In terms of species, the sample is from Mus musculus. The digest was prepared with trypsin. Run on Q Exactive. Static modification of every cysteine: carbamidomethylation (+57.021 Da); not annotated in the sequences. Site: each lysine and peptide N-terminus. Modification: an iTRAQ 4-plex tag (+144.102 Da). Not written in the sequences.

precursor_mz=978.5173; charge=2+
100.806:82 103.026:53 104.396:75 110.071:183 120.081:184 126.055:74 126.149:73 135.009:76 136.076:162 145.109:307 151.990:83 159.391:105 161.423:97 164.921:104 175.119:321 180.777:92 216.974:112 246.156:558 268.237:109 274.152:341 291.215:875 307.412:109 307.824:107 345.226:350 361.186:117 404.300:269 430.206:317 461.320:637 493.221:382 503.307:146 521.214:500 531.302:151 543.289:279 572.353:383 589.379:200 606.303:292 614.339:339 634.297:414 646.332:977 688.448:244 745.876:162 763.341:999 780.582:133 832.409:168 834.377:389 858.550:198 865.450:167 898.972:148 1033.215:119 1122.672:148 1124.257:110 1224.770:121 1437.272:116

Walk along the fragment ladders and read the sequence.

With a charge of 2+, the precursor at m/z 978.5173 amounts to 1955.020 Da as a neutral molecule.

y series from the C-terminal end, starting value H2O + H+ (19.018):
y1 291.215: +272.197 = K(+144.10)
y2 404.300: +113.085 = L/I
y3 461.320: +57.020 = G
y4 589.379: +128.059 = Q
y5 688.448: +99.069 = V
y7 858.550: +170.102 = a mass that would fit A + V, or G + L/I
y9 1122.672: +264.122 = a mass that would fit T + Y
Subtracting the last y ion from MH+: 833.36 = a gap that this step does not resolve

Reading the b ions from the N-terminus, with a proton (1.007) as the start:
b1 274.152: +273.145 = E with the terminal +144.10
b2 361.186: +87.034 = S
b3 521.214: +160.028 = C(+57.02)
b4 634.297: +113.083 = L/I
b5 763.341: +129.044 = E
b6 834.377: +71.036 = A

From these steps alone: ESCLEA[264.122][170.102]VQGLK. L = Leu or Ile.

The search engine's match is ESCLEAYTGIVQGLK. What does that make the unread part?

YT accounts for the 264.122 gap (calc. 264.111).
GI accounts for the 170.102 gap (calc. 170.106).
Calculated mass 1955.028 Da; observed 1955.020 Da.

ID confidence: near certain, 99%
Fragment matches: b5 = 763.34, y1 = 291.22, y3 = 461.32, a1 = 246.16, b3 = 521.21, b4 = 634.30, b6 = 834.38, y4-17 = 572.35, a3 = 493.22, b1 = 274.15, whole tag = 145.11, a4 = 606.30, y2 = 404.30, y5 = 688.45, y4 = 589.38, y7 = 858.55, immonium Y = 136.08, y9 = 1122.67, b2 = 361.19